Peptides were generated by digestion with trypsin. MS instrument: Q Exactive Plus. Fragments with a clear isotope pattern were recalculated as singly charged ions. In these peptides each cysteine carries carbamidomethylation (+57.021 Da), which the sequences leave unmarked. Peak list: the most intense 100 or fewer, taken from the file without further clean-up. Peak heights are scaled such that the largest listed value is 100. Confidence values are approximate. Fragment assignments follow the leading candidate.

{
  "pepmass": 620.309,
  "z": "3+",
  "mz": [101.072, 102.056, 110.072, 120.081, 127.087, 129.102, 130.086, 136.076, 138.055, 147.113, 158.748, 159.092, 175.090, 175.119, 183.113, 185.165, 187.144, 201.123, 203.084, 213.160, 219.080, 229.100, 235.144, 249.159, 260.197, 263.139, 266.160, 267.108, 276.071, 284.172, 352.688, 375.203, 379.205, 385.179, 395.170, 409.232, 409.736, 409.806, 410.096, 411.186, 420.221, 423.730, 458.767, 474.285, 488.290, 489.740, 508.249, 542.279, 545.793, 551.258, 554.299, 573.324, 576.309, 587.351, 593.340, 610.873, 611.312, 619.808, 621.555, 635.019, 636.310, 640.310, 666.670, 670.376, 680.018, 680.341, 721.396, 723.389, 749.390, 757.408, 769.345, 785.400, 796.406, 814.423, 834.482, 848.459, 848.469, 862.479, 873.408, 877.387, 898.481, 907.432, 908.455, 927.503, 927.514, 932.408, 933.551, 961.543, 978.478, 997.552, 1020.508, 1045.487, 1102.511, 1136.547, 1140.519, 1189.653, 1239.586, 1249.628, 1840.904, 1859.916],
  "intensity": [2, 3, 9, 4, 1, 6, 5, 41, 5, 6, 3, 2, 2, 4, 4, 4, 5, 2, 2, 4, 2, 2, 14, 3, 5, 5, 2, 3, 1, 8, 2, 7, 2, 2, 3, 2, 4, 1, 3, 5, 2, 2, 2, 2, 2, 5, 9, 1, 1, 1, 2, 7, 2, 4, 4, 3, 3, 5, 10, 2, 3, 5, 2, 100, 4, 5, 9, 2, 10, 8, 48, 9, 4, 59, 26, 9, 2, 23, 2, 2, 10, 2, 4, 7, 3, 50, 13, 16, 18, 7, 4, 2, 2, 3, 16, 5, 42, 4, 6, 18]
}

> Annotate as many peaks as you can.
y1 +K 147.113
y2 +H 284.172
y5 +CLL 670.376
y6 +S 757.408
y6++ 379.205
y7 +G 814.423
y8 +L 927.503
y9++ +Y 545.793
b6 640.310
b7 +E 769.345
b7++ 385.179
b8 +Y 932.408
b9 +L 1045.487
b10 +G 1102.511
y1-H2O 129.102
y1-NH3 130.086
y2-H2O 266.160
y7-H2O 796.406
b5-H2O 551.258
a2 183.113
imm Q 101.072
imm E 102.056
imm H 110.072
imm Y 136.076

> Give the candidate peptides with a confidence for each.
1. [-17.0265]-QVSDRAEYLGSCLLHK: 0.99

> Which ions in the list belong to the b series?
b6, b7, b8, b9 and b10.

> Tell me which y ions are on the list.
y1, y2, y5, y6, y7, y8 and y9.

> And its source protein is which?
Long-chain-fatty-acid--CoA ligase 5 (ACSL5, Q9ULC5), residues 110 to 125.

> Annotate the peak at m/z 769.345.
Ion b7 is the peak at m/z 769.345: the first 7 residues (QVSDRAE), charge 1+.